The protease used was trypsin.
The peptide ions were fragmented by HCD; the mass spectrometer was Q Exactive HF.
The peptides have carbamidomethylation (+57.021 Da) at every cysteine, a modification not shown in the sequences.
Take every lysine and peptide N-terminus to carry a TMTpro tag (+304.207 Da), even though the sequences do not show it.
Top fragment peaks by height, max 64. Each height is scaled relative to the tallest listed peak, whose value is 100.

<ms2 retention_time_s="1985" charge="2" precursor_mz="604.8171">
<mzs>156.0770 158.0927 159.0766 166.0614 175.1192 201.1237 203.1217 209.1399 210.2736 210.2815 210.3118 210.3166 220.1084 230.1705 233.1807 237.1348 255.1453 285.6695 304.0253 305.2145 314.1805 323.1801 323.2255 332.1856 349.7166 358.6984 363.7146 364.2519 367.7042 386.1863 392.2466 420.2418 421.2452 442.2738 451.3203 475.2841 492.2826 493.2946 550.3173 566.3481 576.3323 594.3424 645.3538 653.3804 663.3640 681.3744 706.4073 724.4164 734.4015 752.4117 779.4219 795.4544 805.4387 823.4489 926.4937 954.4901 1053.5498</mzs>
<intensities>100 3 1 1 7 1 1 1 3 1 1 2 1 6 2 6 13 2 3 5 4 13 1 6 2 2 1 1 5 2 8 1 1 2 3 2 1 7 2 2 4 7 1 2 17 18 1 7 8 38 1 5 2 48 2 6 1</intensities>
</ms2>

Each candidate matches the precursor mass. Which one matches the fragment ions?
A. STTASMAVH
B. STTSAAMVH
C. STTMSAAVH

Answer: B
The matched b and y ions number 8 for A, 11 for B and 7 for C.

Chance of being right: 99%
Fragment ions:
ion	m/z
y1	156.08
y2	255.15
y3	386.19
b1	392.25
b2	493.29
b3	594.34
b4	681.37
b5	752.41
b6	823.45
b7	954.49
b8	1053.55
y2-H2O	237.13
b2-H2O	475.28
b3-H2O	576.33
b4-H2O	663.36
b5-H2O	734.40
b6-H2O	805.44
a1	364.25
a3	566.35
a4	653.38
a5	724.42
a6	795.45
a7	926.49
internal SA	159.08
tag ion	305.21